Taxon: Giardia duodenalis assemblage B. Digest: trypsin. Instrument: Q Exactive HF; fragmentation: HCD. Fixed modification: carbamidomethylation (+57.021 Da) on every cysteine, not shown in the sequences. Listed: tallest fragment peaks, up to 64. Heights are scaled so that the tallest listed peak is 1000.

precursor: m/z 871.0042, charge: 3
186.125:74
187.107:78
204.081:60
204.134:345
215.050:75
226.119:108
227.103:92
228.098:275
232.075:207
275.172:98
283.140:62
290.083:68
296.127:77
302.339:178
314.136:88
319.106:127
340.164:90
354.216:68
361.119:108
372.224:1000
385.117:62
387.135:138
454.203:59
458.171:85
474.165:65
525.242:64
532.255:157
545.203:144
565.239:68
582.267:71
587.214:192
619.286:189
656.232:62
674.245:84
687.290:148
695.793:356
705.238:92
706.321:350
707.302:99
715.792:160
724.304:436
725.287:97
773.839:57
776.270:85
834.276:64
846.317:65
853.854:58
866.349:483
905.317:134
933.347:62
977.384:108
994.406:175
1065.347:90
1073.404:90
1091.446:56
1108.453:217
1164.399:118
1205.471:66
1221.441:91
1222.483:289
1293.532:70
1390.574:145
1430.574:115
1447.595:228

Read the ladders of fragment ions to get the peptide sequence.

The precursor at m/z 871.0042 with charge 3+ has a neutral mass of 2609.991 Da.

We read the y series from the C-terminus, starting from water plus a proton (19.018):
y2 204.134: +185.116 = perhaps G + K (order unknown)
y3 275.172: +71.038 = A
y4 372.224: +97.052 = P
y5 532.255: +160.031 = C(+57.02)
y6 619.286: +87.031 = S
y7 706.321: +87.035 = S
y8 866.349: +160.028 = C(+57.02)
y9 994.406: +128.057 = Q
y10 1108.453: +114.047 = N
y11 1222.483: +114.030 = N
y12 1293.532: +71.049 = A
y13 1390.574: +97.042 = P
y14 1447.595: +57.021 = G
Gap between the last y ion and the whole peptide (MH+): 1163.40 = a stretch of undetermined residues

Start at 1.007 (a proton) and follow the b series from the N-terminus:
b2 232.075: +231.068 = perhaps A + C(+57.02) (order unknown)
b3 319.106: +87.031 = S
b5 545.203: +226.097 = perhaps E + P (order unknown)
b6 705.238: +160.035 = C(+57.02)
b7 776.270: +71.032 = A
b8 905.317: +129.047 = E
b9 1065.347: +160.030 = C(+57.02)
b10 1164.399: +99.052 = V

Putting the steps together: [gap 231.068]S[gap 226.097]CAECVGPANNQCSSCPA[gap 185.116]. This is not a full sequence.

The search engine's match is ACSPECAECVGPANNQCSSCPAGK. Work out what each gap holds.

AC[+57.0215] accounts for the 231.068 gap (calc. 231.068).
PE accounts for the 226.097 gap (calc. 226.095).
GK accounts for the 185.116 gap (calc. 185.116).
The whole peptide comes to 2610.003 Da, against 2609.991 measured.

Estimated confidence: near certain
Ion assignments: y(2)-H2O at 186.13, y(2)-NH3 at 187.11, a(2) at 204.08, y(2) at 204.13, int. GPA at 226.12, int. PE at 227.10, b(2) at 232.08, y(3) at 275.17, int. PAN at 283.14, int. EC at 290.08, int. SPE-H2O at 296.13, int. SPE at 314.14, b(3) at 319.11, int. GPAN at 340.16, y(4)-H2O at 354.22, int. ECA at 361.12, y(4) at 372.22, int. PEC at 387.14, int. PECA at 458.17, int. CSPE at 474.17, int. PANNQ at 525.24, y(5) at 532.26, b(5) at 545.20, int. PECAE at 587.21, y(6) at 619.29, y(13)-NH3(2+) at 687.29, y(13)(2+) at 695.79, b(6) at 705.24, y(7) at 706.32, y(14)-NH3(2+) at 715.79, y(14)(2+) at 724.30, y(15)(2+) at 773.84, b(7) at 776.27, y(16)(2+) at 853.85, y(8) at 866.35, b(8) at 905.32, y(9)-NH3 at 977.38, y(9) at 994.41, b(9) at 1065.35, y(10) at 1108.45, b(10) at 1164.40, y(11)-NH3 at 1205.47, b(11) at 1221.44, y(11) at 1222.48, y(12) at 1293.53, y(13) at 1390.57, y(14)-NH3 at 1430.57, y(14) at 1447.60